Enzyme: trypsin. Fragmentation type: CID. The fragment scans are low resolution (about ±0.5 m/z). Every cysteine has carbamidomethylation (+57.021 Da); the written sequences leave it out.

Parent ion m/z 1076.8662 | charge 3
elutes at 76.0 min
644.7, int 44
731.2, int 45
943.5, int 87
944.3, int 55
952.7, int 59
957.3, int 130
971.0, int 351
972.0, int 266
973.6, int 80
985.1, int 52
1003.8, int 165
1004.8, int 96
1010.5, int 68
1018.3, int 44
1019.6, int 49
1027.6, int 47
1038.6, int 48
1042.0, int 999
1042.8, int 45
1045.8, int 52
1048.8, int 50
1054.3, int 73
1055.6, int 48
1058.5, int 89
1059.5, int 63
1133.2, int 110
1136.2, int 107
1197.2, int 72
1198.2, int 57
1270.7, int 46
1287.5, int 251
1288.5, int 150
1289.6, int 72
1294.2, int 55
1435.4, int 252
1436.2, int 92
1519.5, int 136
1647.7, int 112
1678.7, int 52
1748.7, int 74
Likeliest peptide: MQHLNPDPQLIPDQITTDVNPECLVSPR isolated at M+1
Confidence: 0.60
Neutral mass: 3227.577 Da (M+1 peak)
Identified fragments: 971.0 y17++ | 1435.4 b25++ | 1287.5 b11 | 1288.5 b11 iso1 | 957.3 y8 | 1136.2 b20++ | 1027.6 y18++ | 1270.7 b11-NH3 | 731.2 y6